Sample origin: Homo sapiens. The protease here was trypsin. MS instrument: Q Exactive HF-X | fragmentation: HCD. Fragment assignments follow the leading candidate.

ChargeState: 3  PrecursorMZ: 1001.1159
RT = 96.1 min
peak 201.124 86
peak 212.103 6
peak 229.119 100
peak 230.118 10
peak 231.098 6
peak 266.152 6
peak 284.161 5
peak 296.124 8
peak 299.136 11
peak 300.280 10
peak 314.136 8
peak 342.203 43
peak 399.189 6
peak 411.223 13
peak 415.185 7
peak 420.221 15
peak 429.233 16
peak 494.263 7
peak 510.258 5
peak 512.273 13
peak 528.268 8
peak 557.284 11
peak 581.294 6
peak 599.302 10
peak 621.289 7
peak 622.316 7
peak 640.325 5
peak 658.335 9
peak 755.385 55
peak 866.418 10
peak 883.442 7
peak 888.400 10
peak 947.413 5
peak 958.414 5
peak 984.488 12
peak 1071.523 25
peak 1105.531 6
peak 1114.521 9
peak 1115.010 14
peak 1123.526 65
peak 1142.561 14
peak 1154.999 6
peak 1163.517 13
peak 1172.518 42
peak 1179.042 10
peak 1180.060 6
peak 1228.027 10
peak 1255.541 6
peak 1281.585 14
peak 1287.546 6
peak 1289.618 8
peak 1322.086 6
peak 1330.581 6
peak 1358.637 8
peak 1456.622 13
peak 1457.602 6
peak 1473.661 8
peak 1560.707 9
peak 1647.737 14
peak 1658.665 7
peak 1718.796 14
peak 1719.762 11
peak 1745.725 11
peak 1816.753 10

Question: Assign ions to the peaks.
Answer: 229.119 b2; 201.124 a2; 1123.526 y21-H3PO4(2+); 755.385 b7; 342.203 b3; 1172.518 y21(2+); 1071.523 y9; 429.233 b4; 420.221 y3; 1647.737 y15-H3PO4; 1281.585 y24-H3PO4(2+); 1142.561 y10; 1718.796 y16-H3PO4; 1163.517 y21-H2O(2+); 411.223 b4-H2O; 512.273 b5-H2O; 1456.622 y12; 984.488 y8; 557.284 y4; 1745.725 y15; 1816.753 y16; 1228.027 y22-NH3(2+); 599.302 int. PSETLA; 866.418 y7-NH3; 1560.707 y14-H3PO4; 658.335 b6; 1289.618 y11; 1358.637 y12-H3PO4; 528.268 int. PSETL; 1473.661 y13-H3PO4; 314.136 int. PSE; 296.124 int. PSE-H2O; 1658.665 y14; 415.185 int. PSET; 883.442 y7; 231.098 int. ET; 1330.581 y24(2+); 640.325 b6-H2O

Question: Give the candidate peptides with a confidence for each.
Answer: DLLSTQPSETLASSDS[+79.9663]FASTQPTHSWK (probable, 85%); else anything else (outside chance, 15%)

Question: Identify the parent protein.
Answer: Survival of motor neuron-related-splicing factor 30 (SMNDC1, O75940), residues 48 to 74.

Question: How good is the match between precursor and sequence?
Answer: Calculated m/z: 1001.1203; error: -4.4 ppm.